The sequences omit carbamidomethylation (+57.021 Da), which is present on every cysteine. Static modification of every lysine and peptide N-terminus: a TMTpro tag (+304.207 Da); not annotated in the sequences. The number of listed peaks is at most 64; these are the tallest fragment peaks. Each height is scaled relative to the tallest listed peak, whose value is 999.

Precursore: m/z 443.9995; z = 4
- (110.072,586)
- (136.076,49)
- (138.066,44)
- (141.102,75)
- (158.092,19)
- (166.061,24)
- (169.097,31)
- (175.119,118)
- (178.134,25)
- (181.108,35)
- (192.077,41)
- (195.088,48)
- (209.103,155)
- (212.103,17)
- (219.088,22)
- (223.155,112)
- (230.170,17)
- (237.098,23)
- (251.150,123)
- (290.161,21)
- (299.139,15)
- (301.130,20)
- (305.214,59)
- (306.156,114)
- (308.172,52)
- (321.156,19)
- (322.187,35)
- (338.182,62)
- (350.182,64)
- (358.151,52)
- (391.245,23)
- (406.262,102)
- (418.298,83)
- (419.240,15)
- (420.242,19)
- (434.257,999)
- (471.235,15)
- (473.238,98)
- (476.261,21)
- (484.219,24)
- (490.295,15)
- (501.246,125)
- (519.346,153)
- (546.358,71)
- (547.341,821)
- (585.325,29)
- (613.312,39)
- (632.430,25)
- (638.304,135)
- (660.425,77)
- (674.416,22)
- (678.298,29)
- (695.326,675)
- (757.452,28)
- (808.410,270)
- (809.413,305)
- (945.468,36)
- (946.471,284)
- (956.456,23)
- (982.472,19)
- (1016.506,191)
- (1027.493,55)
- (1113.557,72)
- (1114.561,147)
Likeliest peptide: ELLPAHLGHYYR 99%
Elemental formula: C77[13C]7H126N20[15N]2O20
Share of listed intensity explained: 79%
Bond coverage: 11 of 11
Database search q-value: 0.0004
Neutral mass: 1771.969 Da
Residues the ladder does not order: none
Fragment assignments: 110.07 imm. H; 136.08 imm. Y; 141.10 int PA-CO; 158.09 y1-NH3; 169.10 int PA; 175.12 y1; 181.11 int AH-CO; 195.09 int GH; 209.10 int AH; 223.16 int HL-CO; 251.15 int HL; 301.13 int HY; 305.21 tag ion; 306.16 int PAH; 308.17 int HLG; 321.16 y2-NH3; 322.19 int AHL; 338.18 y2; 358.15 int GHY; 406.26 a1; 419.24 int LPAH; 434.26 b1; 471.24 int LGHY; 473.24 y7++; 476.26 int PAHLG; 484.22 y3-NH3; 501.25 y3; 519.35 a2; 547.34 b2; 632.43 a3; 638.30 y4; 660.43 b3; 678.30 y5-NH3; 695.33 y5; 808.41 y6; 945.47 y7; 1016.51 y8; 1113.56 y9

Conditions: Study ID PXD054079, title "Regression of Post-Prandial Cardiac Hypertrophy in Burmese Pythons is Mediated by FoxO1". This sample is of Python bivittatus origin. Experimental condition: material: heart ventricle tissue; mixed: pooled feeding timepoints (TMT multiplex). Digestion protease: trypsin. Acquisition was done on Q Exactive HF-X. Fragment peaks have been charge-reduced to 1+ wherever their charge could be determined.